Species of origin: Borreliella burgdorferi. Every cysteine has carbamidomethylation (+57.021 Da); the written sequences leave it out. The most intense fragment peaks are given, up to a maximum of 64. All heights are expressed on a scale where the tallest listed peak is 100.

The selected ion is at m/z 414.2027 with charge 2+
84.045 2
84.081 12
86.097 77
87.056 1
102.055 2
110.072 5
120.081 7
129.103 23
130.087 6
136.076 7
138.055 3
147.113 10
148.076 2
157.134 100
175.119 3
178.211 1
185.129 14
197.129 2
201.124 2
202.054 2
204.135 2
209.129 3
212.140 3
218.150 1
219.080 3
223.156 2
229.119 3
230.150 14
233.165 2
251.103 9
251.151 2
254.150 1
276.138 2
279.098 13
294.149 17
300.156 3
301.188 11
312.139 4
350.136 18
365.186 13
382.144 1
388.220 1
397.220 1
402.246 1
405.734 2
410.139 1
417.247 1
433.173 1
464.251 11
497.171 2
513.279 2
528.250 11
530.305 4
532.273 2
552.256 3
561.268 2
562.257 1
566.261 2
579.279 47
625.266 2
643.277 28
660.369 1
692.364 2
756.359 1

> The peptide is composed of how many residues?
7 residues.

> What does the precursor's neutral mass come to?
Take the m/z, subtract 1.00728, multiply what remains by 2, and you get 826.391 Da.

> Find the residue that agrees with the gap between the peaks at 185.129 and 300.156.
The step is 115.027; aspartate (D) has residue mass 115.027 and matches it.

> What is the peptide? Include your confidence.
AIDYAM(ox)K
Confidence: 99%

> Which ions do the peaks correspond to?
ion	m/z
imm K-NH3	84.081
imm L/I	86.097
y1-H2O	129.103
y1-NH3	130.087
imm Y	136.076
y1	147.113
a2	157.134
b2	185.129
ID-CO internal	201.124
AM(ox) internal	219.080
ID internal	229.119
y2-CH4SO	230.150
DY-CO internal	251.103
y2-H2O	276.138
DY internal	279.098
y2	294.149
b3	300.156
y3-CH4SO	301.188
DYA internal	350.136
y3	365.186
YAM(ox) internal	382.144
y4-CH4SO	464.251
DYAM(ox) internal	497.171
y4	528.250
y5-CH4SO	579.279
y5-H2O	625.266
y5	643.277
y6-CH4SO	692.364
y6	756.359

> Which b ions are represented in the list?
b2 and b3.

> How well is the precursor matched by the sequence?
From the calculated m/z, 414.2020, an error of +1.6 ppm follows.

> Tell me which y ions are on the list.
y1, y2, y3, y4, y5 and y6.